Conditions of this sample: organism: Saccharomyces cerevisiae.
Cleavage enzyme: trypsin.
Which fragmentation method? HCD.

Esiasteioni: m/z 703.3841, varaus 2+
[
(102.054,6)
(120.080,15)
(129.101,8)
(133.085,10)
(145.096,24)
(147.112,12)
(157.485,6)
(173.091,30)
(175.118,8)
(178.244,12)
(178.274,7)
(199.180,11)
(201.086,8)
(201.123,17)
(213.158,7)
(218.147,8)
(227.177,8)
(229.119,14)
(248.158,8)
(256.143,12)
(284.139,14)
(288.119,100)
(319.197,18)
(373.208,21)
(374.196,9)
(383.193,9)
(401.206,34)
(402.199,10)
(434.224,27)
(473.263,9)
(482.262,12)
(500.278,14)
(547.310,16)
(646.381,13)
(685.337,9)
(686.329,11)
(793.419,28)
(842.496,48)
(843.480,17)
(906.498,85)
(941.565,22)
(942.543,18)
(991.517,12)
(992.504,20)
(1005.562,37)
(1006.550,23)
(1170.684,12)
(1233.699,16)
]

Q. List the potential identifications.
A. TADLVLM(+15.99)VLDATK, probability 99%

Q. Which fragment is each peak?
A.
y1-H2O+: 129.101
a2+: 145.096
y1+: 147.112
b2+: 173.091
int(DL-CO): 201.123
int(LV): 213.158
int(DL): 229.119
y2+: 248.158
b3+: 288.119
y3+: 319.197
a4+: 373.208
b4-H2O+: 383.193
b4+: 401.206
y4+: 434.224
b5-H2O+: 482.262
b5+: 500.278
y5+: 547.310
y6+: 646.381
y7+: 793.419
y8-CH4SO+: 842.496
y8+: 906.498
y9-CH4SO+: 941.565
y9+: 1005.562
y11+: 1233.699

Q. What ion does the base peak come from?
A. m/z 288.119 corresponds to b3+, i.e. the first 3 residues (TAD), charge 1+.